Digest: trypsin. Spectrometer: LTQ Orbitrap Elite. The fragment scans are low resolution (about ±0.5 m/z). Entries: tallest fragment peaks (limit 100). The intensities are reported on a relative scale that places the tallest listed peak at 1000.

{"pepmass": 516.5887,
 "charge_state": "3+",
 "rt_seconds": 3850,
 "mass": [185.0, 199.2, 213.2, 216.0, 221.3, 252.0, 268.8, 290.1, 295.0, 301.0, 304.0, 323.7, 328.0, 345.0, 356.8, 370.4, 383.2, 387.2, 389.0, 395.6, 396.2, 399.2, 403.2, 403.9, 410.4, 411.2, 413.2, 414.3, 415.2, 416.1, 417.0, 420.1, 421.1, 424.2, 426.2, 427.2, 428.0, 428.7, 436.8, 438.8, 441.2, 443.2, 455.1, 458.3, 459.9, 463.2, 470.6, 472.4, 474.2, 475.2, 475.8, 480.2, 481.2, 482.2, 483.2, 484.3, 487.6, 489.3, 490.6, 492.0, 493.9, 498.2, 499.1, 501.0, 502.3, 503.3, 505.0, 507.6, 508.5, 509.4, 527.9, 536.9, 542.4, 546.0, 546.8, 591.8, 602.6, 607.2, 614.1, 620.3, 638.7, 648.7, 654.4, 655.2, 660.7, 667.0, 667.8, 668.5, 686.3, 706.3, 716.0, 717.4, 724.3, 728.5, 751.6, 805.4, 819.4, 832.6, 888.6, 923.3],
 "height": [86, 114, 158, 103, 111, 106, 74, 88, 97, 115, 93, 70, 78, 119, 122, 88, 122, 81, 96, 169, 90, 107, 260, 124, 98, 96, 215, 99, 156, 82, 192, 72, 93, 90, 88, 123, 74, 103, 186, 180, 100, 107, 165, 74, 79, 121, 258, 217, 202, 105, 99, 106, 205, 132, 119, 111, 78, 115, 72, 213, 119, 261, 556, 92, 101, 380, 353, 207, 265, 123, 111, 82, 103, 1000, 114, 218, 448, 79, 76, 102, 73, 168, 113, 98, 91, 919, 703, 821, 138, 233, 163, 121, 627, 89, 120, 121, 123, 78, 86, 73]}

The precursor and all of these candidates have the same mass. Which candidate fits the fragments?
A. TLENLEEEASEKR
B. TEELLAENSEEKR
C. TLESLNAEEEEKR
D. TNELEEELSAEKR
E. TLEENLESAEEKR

Choice D (TNELEEELSAEKR).

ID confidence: 99%
Fragment matches:
m/z 216.0: b2
m/z 328.0: b3-17
m/z 345.0: b3
m/z 458.3: b4
m/z 503.3: y4
m/z 546.0: y9^2
m/z 602.6: y10^2
m/z 667.0: y11^2
m/z 724.3: y12^2
m/z 832.6: y7